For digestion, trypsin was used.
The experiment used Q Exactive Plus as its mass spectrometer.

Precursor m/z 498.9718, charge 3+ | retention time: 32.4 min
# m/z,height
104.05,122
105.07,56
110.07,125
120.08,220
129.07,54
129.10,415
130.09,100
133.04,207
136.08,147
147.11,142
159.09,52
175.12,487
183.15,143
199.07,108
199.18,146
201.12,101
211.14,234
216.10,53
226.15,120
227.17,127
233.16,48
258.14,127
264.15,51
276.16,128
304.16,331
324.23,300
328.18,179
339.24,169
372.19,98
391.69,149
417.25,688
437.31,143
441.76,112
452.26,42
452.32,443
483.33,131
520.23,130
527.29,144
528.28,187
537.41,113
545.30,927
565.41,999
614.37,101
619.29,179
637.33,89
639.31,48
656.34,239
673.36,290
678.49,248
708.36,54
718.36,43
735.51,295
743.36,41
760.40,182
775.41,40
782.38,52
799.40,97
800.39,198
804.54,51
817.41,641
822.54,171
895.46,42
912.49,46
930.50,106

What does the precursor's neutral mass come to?
1493.894 Da, found by subtracting 1.00728 from the m/z and multiplying the difference by 3.

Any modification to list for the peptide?
Nope.

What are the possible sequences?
{"KPLIILGSQQLER": 0.99}

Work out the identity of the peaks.
175.12 [y1]; 304.16 [y2]; 417.25 [y3]; 545.30 [y4]; 673.36 [y5]; 760.40 [y6]; 817.41 [y7]; 930.50 [y8]; 226.15 [b2]; 339.24 [b3]; 452.32 [b4]; 565.41 [b5]; 678.49 [b6]; 735.51 [b7]; 527.29 [y4-18]; 528.28 [y4-17]; 264.15 [y4-18^2]; 656.34 [y5-17]; 328.18 [y5-18^2]; 743.36 [y6-17]; 372.19 [y6-17^2]; 799.40 [y7-18]; 800.39 [y7-17]; 912.49 [y8-18]; 105.07 [b2-17^2]; 804.54 [b8-18]; 537.41 [a5]; 183.15 [int PL-28]; 199.18 [int LI-28]; 211.14 [int PL]; 216.10 [int SQ]; 227.17 [int LI]; 258.14 [int LGS]; 324.23 [int PLI]; 437.31 [int PLII]

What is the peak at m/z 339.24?
The signal at m/z 339.24 is annotated b3: the first 3 residues (KPL), charge 1+.

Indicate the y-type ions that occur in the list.
y1, y2, y3, y4, y5, y6, y7 and y8.

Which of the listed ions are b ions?
b2, b3, b4, b5, b6 and b7.